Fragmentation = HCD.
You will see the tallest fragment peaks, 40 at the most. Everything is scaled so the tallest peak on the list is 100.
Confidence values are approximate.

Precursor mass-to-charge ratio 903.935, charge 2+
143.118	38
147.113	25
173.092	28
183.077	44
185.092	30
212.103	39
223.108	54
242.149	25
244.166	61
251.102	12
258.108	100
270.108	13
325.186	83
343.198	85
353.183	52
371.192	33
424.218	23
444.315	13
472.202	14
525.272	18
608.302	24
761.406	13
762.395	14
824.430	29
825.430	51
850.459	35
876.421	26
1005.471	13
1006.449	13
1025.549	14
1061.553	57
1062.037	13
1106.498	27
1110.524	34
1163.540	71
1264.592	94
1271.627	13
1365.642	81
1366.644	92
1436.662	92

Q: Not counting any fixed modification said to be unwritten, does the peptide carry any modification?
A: The answer is no.

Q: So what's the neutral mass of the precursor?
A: Neutral mass = 2 × (m/z − 1.00728) = 1805.855 Da.

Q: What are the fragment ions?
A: [(147.113, "y1"), (173.092, "a2"), (183.077, "b2-H2O"), (242.149, "AGI internal"), (258.108, "b3"), (343.198, "a4"), (353.183, "b4-H2O"), (371.192, "b4"), (424.218, "b5-H2O"), (444.315, "y4"), (525.272, "b6-H2O"), (761.406, "y7"), (876.421, "y8"), (1005.471, "y9"), (1163.540, "y11"), (1264.592, "y12"), (1365.642, "y13"), (1366.644, "y13 isotope"), (1436.662, "y14")]

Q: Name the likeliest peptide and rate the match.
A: EAGIATTGTEDSDDALLK
Estimated confidence: firm, 99%

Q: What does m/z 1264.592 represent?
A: The ion y12 gives the peak at m/z 1264.592; it corresponds to the last 12 residues (TGTEDSDDALLK), charge 1+.

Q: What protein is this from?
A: Putative PIP5K1A and PSMD4-like protein (PIPSL, A2A3N6), residues 730 to 747; the same sequence is also encoded elsewhere (other genes: 1).